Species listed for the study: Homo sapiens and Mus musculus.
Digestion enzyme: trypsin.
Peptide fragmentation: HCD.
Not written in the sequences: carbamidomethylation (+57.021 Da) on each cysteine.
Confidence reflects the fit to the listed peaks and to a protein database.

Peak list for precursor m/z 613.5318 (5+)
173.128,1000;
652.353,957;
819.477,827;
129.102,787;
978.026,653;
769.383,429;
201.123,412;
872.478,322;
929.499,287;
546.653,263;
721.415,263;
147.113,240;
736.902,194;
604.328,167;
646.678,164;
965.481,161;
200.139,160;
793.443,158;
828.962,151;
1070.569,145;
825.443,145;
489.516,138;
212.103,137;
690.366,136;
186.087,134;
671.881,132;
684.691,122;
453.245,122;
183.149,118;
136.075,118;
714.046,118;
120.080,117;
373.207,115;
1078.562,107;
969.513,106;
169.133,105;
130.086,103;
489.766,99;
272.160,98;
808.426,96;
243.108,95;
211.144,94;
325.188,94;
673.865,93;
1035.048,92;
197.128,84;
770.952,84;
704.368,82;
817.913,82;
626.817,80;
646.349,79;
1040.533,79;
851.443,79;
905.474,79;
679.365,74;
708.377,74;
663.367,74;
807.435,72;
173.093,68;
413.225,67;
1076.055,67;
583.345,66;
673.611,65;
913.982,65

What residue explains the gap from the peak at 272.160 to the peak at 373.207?
For a gap of 101.047, the match is threonine (T), with residue mass 101.048.

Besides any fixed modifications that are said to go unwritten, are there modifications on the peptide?
The answer is no.

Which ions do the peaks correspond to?
m/z 147.113: y1 +K
m/z 663.367: y12^2+
m/z 736.902: y13^2+ +F
m/z 793.443: y14^2+ +I
m/z 828.962: y15^2+ +A
m/z 872.478: y16^2+ +S
m/z 929.499: y17^2+ +N
m/z 978.026: y18^2+ +P
m/z 652.353: y18^3+
m/z 1035.048: y19^2+ +N
m/z 690.366: y19^3+
m/z 1070.569: y20^2+ +A
m/z 714.046: y20^3+
m/z 201.123: b2 +TV
m/z 272.160: b3 +A
m/z 373.207: b4 +T
m/z 583.345: b6 +PL
m/z 825.443: b8 +NQ
m/z 129.102: y1-18
m/z 130.086: y1-17
m/z 969.513: y18-17^2+
m/z 807.435: b8-18
m/z 808.426: b8-17
m/z 173.128: a2
m/z 173.093: AT internal
m/z 183.149: PL-28 internal
m/z 186.087: AN internal
m/z 211.144: PL internal
m/z 212.103: NP internal
m/z 243.108: NQ internal
m/z 325.188: PLN internal
m/z 453.245: PLNQ internal
m/z 120.080: F immonium

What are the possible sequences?
TVATPLNQVANPNSAIFGGARPREEVVQK
Confidence: 0.99
Probably mixed in: RFLDTAFNLK (2+), giving b6 704.368, b7 851.443, b8 965.481, b9 1078.562